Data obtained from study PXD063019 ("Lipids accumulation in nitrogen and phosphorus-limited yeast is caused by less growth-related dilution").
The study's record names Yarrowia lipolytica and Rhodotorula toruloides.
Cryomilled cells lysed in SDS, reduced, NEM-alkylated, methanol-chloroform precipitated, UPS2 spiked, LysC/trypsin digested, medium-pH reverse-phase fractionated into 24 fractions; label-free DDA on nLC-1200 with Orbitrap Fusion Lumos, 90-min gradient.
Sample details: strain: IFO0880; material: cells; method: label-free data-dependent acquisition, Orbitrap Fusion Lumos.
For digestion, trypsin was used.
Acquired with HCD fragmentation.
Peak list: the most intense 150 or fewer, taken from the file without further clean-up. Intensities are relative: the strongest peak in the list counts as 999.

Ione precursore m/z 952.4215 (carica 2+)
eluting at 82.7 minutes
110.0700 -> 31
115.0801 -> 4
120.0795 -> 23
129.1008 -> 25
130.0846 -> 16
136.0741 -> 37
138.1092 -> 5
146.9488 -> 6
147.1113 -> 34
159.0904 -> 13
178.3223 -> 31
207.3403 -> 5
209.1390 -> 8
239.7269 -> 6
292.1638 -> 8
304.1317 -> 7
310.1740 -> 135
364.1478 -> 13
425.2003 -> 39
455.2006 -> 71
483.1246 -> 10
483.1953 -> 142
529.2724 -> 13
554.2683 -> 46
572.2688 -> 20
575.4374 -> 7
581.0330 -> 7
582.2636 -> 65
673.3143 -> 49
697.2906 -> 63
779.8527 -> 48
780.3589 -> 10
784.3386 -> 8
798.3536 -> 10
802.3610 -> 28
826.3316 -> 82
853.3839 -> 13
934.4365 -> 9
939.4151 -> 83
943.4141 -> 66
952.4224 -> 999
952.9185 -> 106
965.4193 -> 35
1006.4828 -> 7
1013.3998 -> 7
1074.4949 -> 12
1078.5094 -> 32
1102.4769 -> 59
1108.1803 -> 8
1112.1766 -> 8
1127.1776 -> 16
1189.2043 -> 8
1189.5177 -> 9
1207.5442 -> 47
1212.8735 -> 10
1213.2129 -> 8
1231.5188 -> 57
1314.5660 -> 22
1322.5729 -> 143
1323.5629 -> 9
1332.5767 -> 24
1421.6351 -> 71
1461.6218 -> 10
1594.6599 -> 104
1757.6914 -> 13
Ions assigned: {"147.1113": "y1 +K", "310.1740": "y2 +Y", "425.2003": "y3 +D", "572.2688": "y4 +F", "673.3143": "y5 +T", "802.3610": "y6 +E", "965.4193": "y7 +Y", "1078.5094": "y8 +L", "1207.5442": "y9 +E", "1322.5729": "y10 +D", "1421.6351": "y11 +V", "779.8527": "y12++ +H", "853.3839": "y13++ +F", "483.1953": "b4", "582.2636": "b5 +V", "697.2906": "b6 +D", "826.3316": "b7 +E", "939.4151": "b8 +L", "1102.4769": "b9 +Y", "1231.5188": "b10 +E", "1332.5767": "b11 +T", "1594.6599": "b13 +FD", "129.1008": "y1-H2O", "130.0846": "y1-NH3", "292.1638": "y2-H2O", "1314.5660": "b11-H2O", "1461.6218": "b12-H2O", "455.2006": "a4", "554.2683": "a5", "943.4141": "precursor-H2O++", "952.4224": "precursor++", "364.1478": "internal-TFD", "110.0700": "Imm-H", "120.0795": "Imm-F", "136.0741": "Imm-Y", "780.3589": "y12++ isotope", "952.9185": "precursor++ isotope"}
Peptide: (pyro)-QSFHVDELYETFDYK [99%]
Calculated mass: 1902.8312 Da | Precursor error: -1.5 ppm | Matched intensity: 92% | Cleavages seen: 13 of 14 | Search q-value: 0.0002 | Residues whose order the peaks leave open: Q1-S2